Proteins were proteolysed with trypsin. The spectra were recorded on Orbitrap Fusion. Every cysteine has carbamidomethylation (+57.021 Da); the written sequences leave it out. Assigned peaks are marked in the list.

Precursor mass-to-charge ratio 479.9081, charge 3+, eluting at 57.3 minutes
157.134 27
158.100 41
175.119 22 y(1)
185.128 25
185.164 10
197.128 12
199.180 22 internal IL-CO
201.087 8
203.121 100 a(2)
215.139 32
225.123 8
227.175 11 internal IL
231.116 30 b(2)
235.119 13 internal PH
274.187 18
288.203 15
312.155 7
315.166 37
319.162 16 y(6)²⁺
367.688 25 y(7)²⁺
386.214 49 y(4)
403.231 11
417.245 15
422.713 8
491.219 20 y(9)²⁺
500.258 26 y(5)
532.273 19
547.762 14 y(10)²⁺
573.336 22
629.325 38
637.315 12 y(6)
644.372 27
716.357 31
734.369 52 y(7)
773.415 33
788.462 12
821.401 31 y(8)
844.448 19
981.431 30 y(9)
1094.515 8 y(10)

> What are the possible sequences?
* MVILCSPHNPGGR, probability 0.99
Probable second peptide in the scan: LAEAGIEVR (2+), giving 185.128 = b(2), 274.187 = y(2), 403.231 = y(3), 573.336 = y(5), 644.372 = y(6), 773.415 = y(7), 844.448 = y(8)